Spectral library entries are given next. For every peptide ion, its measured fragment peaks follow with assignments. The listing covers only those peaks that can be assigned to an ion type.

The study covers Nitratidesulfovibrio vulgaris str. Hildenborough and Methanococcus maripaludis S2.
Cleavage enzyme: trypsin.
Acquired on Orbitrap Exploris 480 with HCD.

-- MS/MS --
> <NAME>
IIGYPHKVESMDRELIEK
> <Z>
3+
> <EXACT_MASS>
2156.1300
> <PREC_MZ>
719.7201
        mz        int        Ion
--------------------------------
   110.072         39 H immonium
   129.103        567      y1-18
   130.087        134      y1-17
   136.076         85 Y immonium
   147.113        265         y1
   199.181        522         a2
   227.176        194         b2
   235.120         85 internal-PH
   258.147         74      y2-18
   284.198        203         b3
   363.214         45 internal-PHK
   455.202         50 internal-GYPH
   519.295         74       b9^2
   625.317         66      y10^2
   644.331        159      y16^3
   682.026        256      y17^3
   738.891        100      y12^2
   787.466         38         y6
   807.422        115      y13^2
   828.416         71      b14^2
   846.945         49   y14-18^2
   847.444         75   y14-17^2
   855.949        996      y14^2
   884.957        106      b15^2
   941.503        100      b16^2
   965.991       1000      y16^2
  1022.534        218      y17^2
  1120.572         53         y9
  1249.614         68        y10
  1476.786         75        y12
Match confidence: secure, 99%

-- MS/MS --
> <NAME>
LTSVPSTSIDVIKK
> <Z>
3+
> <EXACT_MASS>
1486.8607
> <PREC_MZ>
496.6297
        mz        int        Ion
--------------------------------
   129.102        240      y1-18
   130.086         58      y1-17
   147.113        131         y1
   187.144        232         a2
   197.129         58      b2-18
   215.139        163         b2
   268.130         37 internal-PST-18
   275.207         72         y2
   284.162         83      b3-18
   286.141         25 internal-PST
   383.230         33      b4-18
   388.293         37         y3
   443.277         61    y8-18^2
   487.360         58         y4
   535.317         60   y10-18^2
   544.323       1000      y10^2
   593.856         45      y11^2
   601.282         42 internal-PSTSID
   602.388        121         y5
   715.477         70         y6
   802.511        110         y7
   903.555        168         y8
   990.585        202         y9
  1069.621         24     y10-18
  1087.639        391        y10
Match confidence: secure, 99%

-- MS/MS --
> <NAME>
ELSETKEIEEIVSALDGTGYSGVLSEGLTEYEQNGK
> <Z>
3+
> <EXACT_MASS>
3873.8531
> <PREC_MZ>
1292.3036
        mz        int        Ion
--------------------------------
   129.102        263      y1-18
   136.076        117 Y immonium
   204.135        224         y2
   215.140        129         a2
   318.179        334         y3
   429.211        128      y4-17
   446.233        241         y4
   575.281        484         y5
   594.787        187      b10^2
   651.330        226      b11^2
   700.866        153      b12^2
   735.368        339   b13-18^2
   738.344        738         y6
   744.386        151      b13^2
   770.893        206   b14-18^2
   799.394        133      b7-18
   817.401        201         b7
   867.387        406         y7
   930.479        343         b8
   968.435        790         y8
   992.488        127   b19-18^2
  1059.524        270         b9
  1081.522        244         y9
  1138.543        920        y10
  1170.568        188     b10-18
  1188.569        441        b10
  1267.588        496        y11
  1286.639        144 parent-17^3
  1301.658        534        b11
  1354.623       1000        y12
  1382.711        132     b12-18
  1400.721        558        b12
  1449.692        120     y13-18
  1467.706        686        y13
  1469.743        196     b13-18
  1623.796        179        y15
  1710.843        254        y16
Match confidence: secure, 99%

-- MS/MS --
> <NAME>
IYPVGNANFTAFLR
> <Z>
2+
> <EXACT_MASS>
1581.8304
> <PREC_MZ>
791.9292
        mz        int        Ion
--------------------------------
   120.081        132 F immonium
   136.076        214 Y immonium
   169.134        424 internal-PV-28
   175.120        119         y1
   197.129        200 internal-PV
   249.161        280         a2
   254.151         73 internal-PVG
   277.156        141         b2
   288.205         34         y2
   368.194         70 internal-PVGN
   374.209         32         b3
   435.274         50         y3
   439.233         64 internal-PVGNA
   506.315         56         y4
   553.274         23 internal-PVGNAN
   605.327         43      y11^2
   607.361        150         y5
   644.849         36   y12-18^2
   645.341        122   y12-17^2
   653.852       1000      y12^2
   735.385        156      y13^2
   754.430        146         y6
   868.472        236         y7
   939.512        185         y8
  1053.553        151         y9
  1093.543         55     y10-17
  1110.573        893        y10
  1209.644        186        y11
  1306.696        478        y12
Match confidence: secure, 99%

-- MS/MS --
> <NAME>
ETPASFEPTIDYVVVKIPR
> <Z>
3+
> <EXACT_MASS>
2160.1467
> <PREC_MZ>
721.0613
        mz        int        Ion
--------------------------------
   102.055         33         a1
   120.081         85 F immonium
   136.076        163 Y immonium
   141.102        206 internal-PA-28
   169.097        237 internal-PA
   171.113         33 internal-TP-28
   175.120         30         y1
   181.098         31 internal-TP-18
   187.145         24 internal-TI-28
   199.108         62 internal-TP
   203.103        139         a2
   207.113         89 internal-SF-28
   213.087        102      b2-18
   215.140         22 internal-TI
   231.097         94         b2
   235.109         78 internal-SF
   238.119         77 internal-PAS-18
   249.124         30 internal-FE-28
   256.129        196 internal-PAS
   272.172        157         y2
   277.119         48 internal-FE
   294.182         32 internal-PTI-18
   306.713         22       y5^2
   310.140        116      b3-18
   312.192         22 internal-PTI
   356.248         71       y6^2
   364.151         59 internal-SFE
   381.177         59      b4-18
   385.257        158         y3
   403.197         58 internal-PASF
   405.784         37       y7^2
   427.219        135 internal-PTID
   435.190         26 internal-ASFE
   468.210         45      b5-18
   487.315         54       y8^2
   513.352        213         y4
   532.241        240 internal-PASFE
   544.829         34       y9^2
   590.284         43 internal-PTIDY
   601.373         47      y10^2
   612.421        293         y5
   615.285         22      b6-18
   644.362        371      y17^3
   651.898         46      y11^2
   691.414         30   y12-18^2
   691.915         32 y12-18^2 13C
   700.420       1000      y12^2
   711.490        393         y6
   755.938        163   y13-18^2
   764.941        142      y13^2
   810.559        172         y7
   838.478        123      y14^2
   872.994         36   y15-18^2
   881.995        317      y15^2
   917.512        113      y16^2
   918.012        139  y16^2 13C
   957.029         23   y17-18^2
   966.038        120      y17^2
   966.539        178  y17^2 13C
   973.625        176         y8
  1088.650        247         y9
  1201.742         85        y10
  1302.783         46        y11
  1399.835        271        y12
Match confidence: secure, 99%